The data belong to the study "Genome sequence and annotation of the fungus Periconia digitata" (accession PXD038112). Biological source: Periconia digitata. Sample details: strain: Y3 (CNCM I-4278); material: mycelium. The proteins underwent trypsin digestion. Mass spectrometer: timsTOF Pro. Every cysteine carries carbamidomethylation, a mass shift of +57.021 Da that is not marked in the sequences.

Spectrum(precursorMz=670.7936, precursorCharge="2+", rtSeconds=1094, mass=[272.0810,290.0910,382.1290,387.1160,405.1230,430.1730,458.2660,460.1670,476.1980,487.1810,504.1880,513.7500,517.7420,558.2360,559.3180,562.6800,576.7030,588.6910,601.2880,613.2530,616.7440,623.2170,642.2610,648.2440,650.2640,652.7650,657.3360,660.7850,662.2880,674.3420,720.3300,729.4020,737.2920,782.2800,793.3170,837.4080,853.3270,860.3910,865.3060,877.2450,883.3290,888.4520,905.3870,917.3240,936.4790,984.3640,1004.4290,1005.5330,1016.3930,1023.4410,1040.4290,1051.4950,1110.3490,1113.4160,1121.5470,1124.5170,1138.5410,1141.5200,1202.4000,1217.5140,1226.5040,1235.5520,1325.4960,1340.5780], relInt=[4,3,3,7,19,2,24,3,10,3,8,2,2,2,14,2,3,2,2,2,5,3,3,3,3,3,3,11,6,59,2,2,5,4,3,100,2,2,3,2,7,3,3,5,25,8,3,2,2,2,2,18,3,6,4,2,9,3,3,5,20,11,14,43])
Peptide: DSSDVYDTPVSR
Confidence: 0.99
Mods: none; Elemental formula: C55H85N15O24; Calculated monoisotopic mass: 1339.5892 Da; Mass error: -12.3 ppm; Explained intensity: 58%; Backbone bonds with an ion: 7 of 11; Organism: Periconia digitata; Measured neutral mass: 1339.573 Da
Marked peaks: 387.1160: b4-18, 405.1230: b4, 458.2660: y4, 476.1980: a5, 504.1880: b5, 517.7420: y9-17^2, 559.3180: y5, 662.2880: parent-17^2, 674.3420: y6, 782.2800: b7, 837.4080: y7, 865.3060: b8-18, 883.3290: b8, 936.4790: y8, 1051.4950: y9, 1138.5410: y10